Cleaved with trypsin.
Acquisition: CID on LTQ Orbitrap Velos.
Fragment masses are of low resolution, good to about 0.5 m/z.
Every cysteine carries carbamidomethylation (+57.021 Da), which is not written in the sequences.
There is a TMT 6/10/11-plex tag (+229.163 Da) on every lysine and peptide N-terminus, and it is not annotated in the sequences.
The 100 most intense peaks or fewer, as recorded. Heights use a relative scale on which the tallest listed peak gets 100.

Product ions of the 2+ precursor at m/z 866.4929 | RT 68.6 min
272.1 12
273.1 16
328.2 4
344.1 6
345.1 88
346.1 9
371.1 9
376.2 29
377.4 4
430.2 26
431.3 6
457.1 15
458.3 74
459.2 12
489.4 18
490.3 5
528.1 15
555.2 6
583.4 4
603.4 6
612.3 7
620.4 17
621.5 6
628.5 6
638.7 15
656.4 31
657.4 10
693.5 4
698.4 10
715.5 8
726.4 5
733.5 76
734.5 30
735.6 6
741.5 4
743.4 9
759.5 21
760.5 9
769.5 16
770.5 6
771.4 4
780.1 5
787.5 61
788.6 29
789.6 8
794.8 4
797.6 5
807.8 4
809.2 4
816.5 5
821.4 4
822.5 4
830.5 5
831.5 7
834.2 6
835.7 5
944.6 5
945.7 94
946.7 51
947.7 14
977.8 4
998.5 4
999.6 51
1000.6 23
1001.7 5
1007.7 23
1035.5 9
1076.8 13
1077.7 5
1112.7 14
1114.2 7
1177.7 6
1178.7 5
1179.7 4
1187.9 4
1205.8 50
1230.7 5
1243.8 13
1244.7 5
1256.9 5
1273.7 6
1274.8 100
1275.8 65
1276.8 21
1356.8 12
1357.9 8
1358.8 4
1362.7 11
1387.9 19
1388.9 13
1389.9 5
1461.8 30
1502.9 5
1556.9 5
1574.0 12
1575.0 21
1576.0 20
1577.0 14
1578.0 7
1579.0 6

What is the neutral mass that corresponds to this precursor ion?
Computed: 1730.971 Da. Method: (m/z − 1.00728) × 2.

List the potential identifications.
{"DLPTMPDLMLK": "99%"}

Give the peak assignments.
345.1 b1 | 376.2 y1 | 377.4 y1 isotope | 430.2 a2 | 458.3 b2 | 459.2 b2 isotope | 489.4 y2 | 490.3 y2 isotope | 603.4 y3-NH3 | 620.4 y3 | 621.5 y3 isotope | 628.5 a4 | 656.4 b4 | 657.4 b4 isotope | 715.5 y4-H2O | 733.5 y4 | 734.5 y4 isotope | 759.5 a5 | 769.5 b5-H2O | 770.5 b5-H2O isotope | 787.5 b5 | 788.6 b5 isotope | 830.5 y5-H2O | 831.5 y5-NH3 | 945.7 y6 | 946.7 y6 isotope | 999.6 b7 | 1000.6 b7 isotope | 1076.8 y7 | 1077.7 y7 isotope | 1112.7 b8 | 1177.7 y8 | 1178.7 y8 isotope | 1243.8 b9 | 1244.7 b9 isotope | 1274.8 y9 | 1275.8 y9 isotope | 1356.8 b10 | 1357.9 b10 isotope | 1387.9 y10 | 1388.9 y10 isotope

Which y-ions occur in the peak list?
y1, y2, y3, y4, y6, y7, y8, y9 and y10.